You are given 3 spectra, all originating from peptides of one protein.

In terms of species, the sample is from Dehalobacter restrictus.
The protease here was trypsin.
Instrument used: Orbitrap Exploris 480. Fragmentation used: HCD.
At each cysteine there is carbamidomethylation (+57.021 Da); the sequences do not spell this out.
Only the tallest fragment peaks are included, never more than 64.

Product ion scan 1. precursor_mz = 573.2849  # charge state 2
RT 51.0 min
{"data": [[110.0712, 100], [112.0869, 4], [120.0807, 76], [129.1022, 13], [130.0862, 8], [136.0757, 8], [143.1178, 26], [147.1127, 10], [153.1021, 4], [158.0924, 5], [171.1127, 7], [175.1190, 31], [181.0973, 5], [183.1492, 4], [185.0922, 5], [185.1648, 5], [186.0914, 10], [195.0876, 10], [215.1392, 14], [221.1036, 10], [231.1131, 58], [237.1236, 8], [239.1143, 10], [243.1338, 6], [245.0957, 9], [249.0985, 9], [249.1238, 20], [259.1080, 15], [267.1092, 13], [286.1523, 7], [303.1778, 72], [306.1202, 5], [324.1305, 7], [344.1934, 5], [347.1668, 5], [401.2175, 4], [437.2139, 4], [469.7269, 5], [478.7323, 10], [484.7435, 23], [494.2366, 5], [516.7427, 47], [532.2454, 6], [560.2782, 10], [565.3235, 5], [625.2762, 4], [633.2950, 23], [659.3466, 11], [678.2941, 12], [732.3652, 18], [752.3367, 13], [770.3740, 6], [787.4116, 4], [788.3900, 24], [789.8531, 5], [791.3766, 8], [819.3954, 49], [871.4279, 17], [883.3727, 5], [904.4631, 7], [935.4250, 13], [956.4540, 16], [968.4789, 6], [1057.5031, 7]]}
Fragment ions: y1 +R at 175.1190, y3 +GD at 347.1668, y5 +NV at 560.2782, y6 +V at 659.3466, y7 +E at 788.3900, y8 +M[Oxidation] at 935.4250, y9^2 +P at 516.7427, y1-NH3 at 158.0924, y7-H2O at 770.3740, y8-CH4SO at 871.4279, y9-CH4SO at 968.4789, y9-CH4SO^2 at 484.7435, a2 at 183.1492, imm. R-NH3 at 112.0869
Top hit: IPM[Oxidation]EVNVGDR, 0.99
Probable second peptide in the scan: EFGIEHGMMTTTHSVTNDQR, 4+, precursor 573.51. Ions: y2 at 303.1778, y4 at 532.2454, y5 at 633.2950, y6 at 732.3652, y7 at 819.3954, y8 at 956.4540, y9 at 1057.5031

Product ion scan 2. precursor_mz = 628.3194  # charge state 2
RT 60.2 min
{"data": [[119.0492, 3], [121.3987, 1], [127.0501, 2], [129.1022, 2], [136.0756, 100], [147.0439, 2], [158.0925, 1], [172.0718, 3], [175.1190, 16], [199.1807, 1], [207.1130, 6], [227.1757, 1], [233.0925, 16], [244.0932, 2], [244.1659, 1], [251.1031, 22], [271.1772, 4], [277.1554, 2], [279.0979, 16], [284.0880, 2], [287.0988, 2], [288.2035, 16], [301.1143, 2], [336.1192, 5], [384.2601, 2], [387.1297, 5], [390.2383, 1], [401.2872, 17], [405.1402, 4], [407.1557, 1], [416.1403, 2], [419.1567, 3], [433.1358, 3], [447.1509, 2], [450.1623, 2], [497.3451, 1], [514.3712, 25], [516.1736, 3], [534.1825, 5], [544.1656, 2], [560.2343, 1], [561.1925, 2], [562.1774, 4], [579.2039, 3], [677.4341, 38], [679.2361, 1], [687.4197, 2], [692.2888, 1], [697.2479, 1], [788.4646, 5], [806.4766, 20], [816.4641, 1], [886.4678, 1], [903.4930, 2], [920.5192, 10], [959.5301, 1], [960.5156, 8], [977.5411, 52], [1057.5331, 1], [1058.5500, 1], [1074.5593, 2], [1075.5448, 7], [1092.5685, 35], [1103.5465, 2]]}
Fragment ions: y1 +R at 175.1190, y2 +L at 288.2035, y3 +I at 401.2872, y4 +L at 514.3712, y5 +Y at 677.4341, y6 +E at 806.4766, y7 +N at 920.5192, y8 +G at 977.5411, y9 +D at 1092.5685, b2 +YD at 279.0979, b3 +G at 336.1192, b4 +N at 450.1623, b5 +E at 579.2039, y1-NH3 at 158.0925, y2-NH3 at 271.1772, y3-NH3 at 384.2601, y4-NH3 at 497.3451, y6-H2O at 788.4646, y7-NH3 at 903.4930, y8-H2O at 959.5301, y8-NH3 at 960.5156, y9-H2O at 1074.5593, y9-NH3 at 1075.5448, b4-NH3 at 433.1358, b5-H2O at 561.1925, b5-NH3 at 562.1774, a2 at 251.1031, int GN at 172.0718, int LI-CO at 199.1807, int LI at 227.1757, int NE at 244.0932, int YL at 277.1554, int DGN at 287.0988, int GNE at 301.1143, int YLI at 390.2383, int NEY at 407.1557, int DGNE at 416.1403, imm. Y at 136.0756
Top hit: YDGNEYLILR, 0.99

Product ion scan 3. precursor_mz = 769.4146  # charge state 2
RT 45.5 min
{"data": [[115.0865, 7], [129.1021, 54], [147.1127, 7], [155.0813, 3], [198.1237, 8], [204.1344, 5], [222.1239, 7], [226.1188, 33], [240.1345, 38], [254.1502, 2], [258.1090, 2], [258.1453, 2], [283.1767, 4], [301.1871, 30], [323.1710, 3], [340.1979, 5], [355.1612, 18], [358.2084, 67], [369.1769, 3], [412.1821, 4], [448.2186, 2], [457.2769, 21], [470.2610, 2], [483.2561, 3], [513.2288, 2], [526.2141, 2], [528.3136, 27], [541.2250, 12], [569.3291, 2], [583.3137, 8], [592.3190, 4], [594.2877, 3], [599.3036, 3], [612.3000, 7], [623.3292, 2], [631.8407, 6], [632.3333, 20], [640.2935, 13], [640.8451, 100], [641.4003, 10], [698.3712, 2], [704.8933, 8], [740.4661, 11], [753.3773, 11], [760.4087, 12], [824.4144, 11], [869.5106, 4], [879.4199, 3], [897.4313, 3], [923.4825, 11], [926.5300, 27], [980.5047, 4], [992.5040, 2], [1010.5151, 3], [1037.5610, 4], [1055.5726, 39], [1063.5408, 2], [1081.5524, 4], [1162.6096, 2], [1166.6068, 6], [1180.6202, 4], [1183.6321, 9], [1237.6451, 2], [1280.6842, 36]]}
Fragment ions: y1 +K at 147.1127, y2 +G at 204.1344, y3 +P at 301.1871, y4 +G at 358.2084, y5 +V at 457.2769, y6 +A at 528.3136, y7 +I at 641.4003, y8 +V at 740.4661, y9 +E at 869.5106, y10 +G at 926.5300, y11 +E at 1055.5726, y12 +Q at 1183.6321, y12^2 at 592.3190, y13 +P at 1280.6842, y13^2 at 640.8451, y14^2 +K at 704.8933, b2 +EK at 258.1453, b4 +PQ at 483.2561, b5 +E at 612.3000, b8 +GEV at 897.4313, b9 +I at 1010.5151, b10 +A at 1081.5524, b11 +V at 1180.6202, b12 +G at 1237.6451, y1-H2O at 129.1021, y3-H2O at 283.1767, y4-H2O at 340.1979, y11-H2O at 1037.5610, y12-NH3 at 1166.6068, y12-H2O^2 at 583.3137, y13-H2O^2 at 631.8407, y13-NH3^2 at 632.3333, b2-H2O at 240.1345, b5-H2O at 594.2877, b8-H2O at 879.4199, b9-H2O at 992.5040, b10-H2O at 1063.5408, b11-H2O at 1162.6096, parent-H2O^2 at 760.4087, int GP at 155.0813, int PQ-CO at 198.1237, int PQ at 226.1188, int VGP at 254.1502, int QE at 258.1090, int PQE at 355.1612, int PQEG at 412.1821, int PQEGE at 541.2250, int PQEGEV at 640.2935
Top hit: EKPQEGEVIAVGPGK, 0.99

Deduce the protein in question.
Co-chaperonin GroES (groES, A0A857DJ27).

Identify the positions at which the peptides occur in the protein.
EKPQEGEVIAVGPGK (33-47), IPMEVNVGDR (54-63), YDGNEYLILR (76-85).

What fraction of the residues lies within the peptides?
37%, that is 35 of 94 residues.